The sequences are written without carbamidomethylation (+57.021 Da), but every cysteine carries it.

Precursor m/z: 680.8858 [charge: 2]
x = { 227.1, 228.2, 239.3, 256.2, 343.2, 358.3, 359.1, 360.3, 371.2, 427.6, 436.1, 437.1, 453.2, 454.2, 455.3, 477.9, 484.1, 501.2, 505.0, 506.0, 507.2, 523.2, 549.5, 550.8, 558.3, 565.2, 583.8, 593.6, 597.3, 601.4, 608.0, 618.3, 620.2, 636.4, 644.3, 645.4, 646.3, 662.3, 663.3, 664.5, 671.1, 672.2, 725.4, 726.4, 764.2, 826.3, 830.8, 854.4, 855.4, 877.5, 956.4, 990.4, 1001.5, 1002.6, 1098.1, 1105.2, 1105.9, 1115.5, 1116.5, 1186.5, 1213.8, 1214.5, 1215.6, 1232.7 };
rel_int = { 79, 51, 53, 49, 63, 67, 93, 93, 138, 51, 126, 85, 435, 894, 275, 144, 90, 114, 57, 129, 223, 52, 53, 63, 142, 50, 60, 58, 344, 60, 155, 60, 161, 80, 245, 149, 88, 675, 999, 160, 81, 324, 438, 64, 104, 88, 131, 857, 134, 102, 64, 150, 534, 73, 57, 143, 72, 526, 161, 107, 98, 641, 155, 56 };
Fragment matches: 507.2 y4, 636.4 y5, 764.2 y6, 877.5 y7, 990.4 y8, 256.2 b2, 371.2 b3, 484.1 b4, 597.3 b5, 725.4 b6, 854.4 b7, 1001.5 b8, 501.2 b8++, 1115.5 b9, 558.3 b9++, 1214.5 b10, 608.0 b10++, 618.3 y5-H2O, 672.2 prec-H2O++, 726.4 b6 M+1, 855.4 b7 M+1, 1002.6 b8 M+1, 1116.5 b9 M+1, 1215.6 b10 M+1
Call: VRDILQEFNVK - near certain
Mods: none
Formula: C61H101N17O18
Calculated monoisotopic mass: 1359.7510 Da
Share of listed intensity explained: 47%
Cleavages seen: 9 of 10
Protein: 23S rRNA m(5)U-1939 methyltransferase (C8U37_10689, A0A2T5IMB5)
Protein positions: 181-191
Order not fixed by the main ion series: V1-R2

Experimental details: This one is from Trichococcus patagoniensis. Experimental condition: strain: DSM 18806T; material: cells; treatment: growth at 30 °C; extract: French press lysate, in-gel tryptic digest; fraction: gel slice b. Protein cleavage by trypsin. The instrument was LTQ Orbitrap, and the fragmentation method was CID. Fragment tolerance: 0.5 m/z.